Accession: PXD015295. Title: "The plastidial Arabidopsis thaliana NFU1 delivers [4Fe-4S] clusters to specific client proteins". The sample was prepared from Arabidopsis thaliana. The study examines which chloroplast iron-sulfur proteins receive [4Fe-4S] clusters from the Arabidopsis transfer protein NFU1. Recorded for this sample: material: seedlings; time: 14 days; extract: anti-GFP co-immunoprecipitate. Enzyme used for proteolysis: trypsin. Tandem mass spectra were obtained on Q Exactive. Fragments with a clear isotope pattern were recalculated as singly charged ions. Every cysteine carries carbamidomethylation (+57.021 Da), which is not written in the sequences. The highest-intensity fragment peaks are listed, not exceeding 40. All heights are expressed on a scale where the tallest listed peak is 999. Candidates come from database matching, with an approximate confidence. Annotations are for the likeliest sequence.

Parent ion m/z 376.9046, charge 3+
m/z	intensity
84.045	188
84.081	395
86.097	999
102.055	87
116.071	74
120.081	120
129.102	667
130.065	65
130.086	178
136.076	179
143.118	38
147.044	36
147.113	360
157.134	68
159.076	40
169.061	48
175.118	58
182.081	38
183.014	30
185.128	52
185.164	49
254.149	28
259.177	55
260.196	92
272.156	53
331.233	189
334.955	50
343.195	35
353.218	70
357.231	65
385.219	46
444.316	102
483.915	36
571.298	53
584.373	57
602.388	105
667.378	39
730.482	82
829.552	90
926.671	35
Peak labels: 147.113 y(1)+ +K; 260.196 y(2)+ +L; 331.233 y(3)+ +A; 444.316 y(4)+ +L; 602.388 y(6)+ +GT; 730.482 y(7)+ +K; 829.552 y(8)+ +V; 343.195 b(7)++; 129.102 y(1)-H2O+; 130.086 y(1)-NH3+; 584.373 y(6)-H2O+; 357.231 y(7)-NH3++; 169.061 b(2)-H2O+; 667.378 b(7)-H2O+; 102.055 a(1)+; 159.076 a(2)+; 157.134 internal-LA-CO; 185.128 internal-LA; 84.045 E-H2O immonium; 84.081 K-NH3 immonium; 86.097 L/I immonium
Top candidate: EGLVKGTLALK
Estimated probability: 99%
Modifications: none
Chemical formula: C51H93N13O15
Calculated monoisotopic mass: 1127.6914 Da
Matched intensity: 78%
Measured neutral mass: 1127.692 Da
Order not fixed by the main ion series: E1-L3, G6-T7